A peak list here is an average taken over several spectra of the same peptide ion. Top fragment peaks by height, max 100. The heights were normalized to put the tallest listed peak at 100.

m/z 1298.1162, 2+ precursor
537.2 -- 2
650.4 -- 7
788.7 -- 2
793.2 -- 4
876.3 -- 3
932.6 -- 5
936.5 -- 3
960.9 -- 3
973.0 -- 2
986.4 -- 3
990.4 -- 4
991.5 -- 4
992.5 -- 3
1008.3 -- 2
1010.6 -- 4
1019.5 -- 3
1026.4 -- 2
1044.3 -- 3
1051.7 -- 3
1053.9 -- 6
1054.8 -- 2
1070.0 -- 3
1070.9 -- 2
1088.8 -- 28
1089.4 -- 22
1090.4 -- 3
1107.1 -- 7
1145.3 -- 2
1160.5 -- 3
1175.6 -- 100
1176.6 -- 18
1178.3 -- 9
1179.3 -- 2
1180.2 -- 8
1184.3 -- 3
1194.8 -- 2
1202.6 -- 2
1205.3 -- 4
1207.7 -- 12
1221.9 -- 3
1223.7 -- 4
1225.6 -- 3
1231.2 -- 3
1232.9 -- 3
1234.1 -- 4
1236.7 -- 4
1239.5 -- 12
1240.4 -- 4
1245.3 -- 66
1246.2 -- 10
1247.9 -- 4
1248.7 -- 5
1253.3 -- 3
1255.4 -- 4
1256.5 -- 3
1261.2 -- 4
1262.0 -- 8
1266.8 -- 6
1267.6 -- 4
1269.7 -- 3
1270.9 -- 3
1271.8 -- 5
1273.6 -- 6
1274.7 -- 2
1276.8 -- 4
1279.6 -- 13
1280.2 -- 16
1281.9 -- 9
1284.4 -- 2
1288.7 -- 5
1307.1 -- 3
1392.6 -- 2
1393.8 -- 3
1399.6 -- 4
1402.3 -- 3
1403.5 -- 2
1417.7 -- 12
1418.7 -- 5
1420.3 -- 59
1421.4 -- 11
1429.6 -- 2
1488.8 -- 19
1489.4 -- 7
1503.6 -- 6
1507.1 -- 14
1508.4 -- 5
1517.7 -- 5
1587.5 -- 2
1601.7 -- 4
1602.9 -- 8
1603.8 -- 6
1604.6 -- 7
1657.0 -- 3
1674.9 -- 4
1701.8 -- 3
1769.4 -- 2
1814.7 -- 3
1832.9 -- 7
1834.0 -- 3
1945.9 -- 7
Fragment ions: 650.4 = y5 | 1088.8 = y9 | 1175.6 = y10 +S | 1288.7 = y11 +I | 1417.7 = y12 +E | 1488.8 = y13 +A | 1674.9 = y15 +SV | 793.2 = b7 | 1008.3 = b9 +QS | 1178.3 = b11 +VA | 1420.3 = b13 +EI | 1604.6 = b15 +SP | 1832.9 = b17 +DL | 990.4 = b9-H2O | 1089.4 = b10-H2O | 1160.5 = b11-H2O | 1587.5 = b15-NH3 | 1814.7 = b17-H2O | 1279.6 = a12 | 1176.6 = y10 iso1 | 1179.3 = b11 iso1 | 1418.7 = y12 iso1 | 1421.4 = b13 iso1 | 1834.0 = b17 iso1
Best candidate: C[+39.9949]MTLSGC[+57.0215]QSVAEISPDLIQFSRL
Estimated confidence: 0.99
Modified residues: cyclised carbamidomethylation on C1 and carbamidomethylation on C7
Bond coverage: 11 of 22

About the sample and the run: The sample was obtained from Rattus norvegicus. Fragmentation used: CID. Fragments were measured at unit resolution, so match them within 0.5 m/z.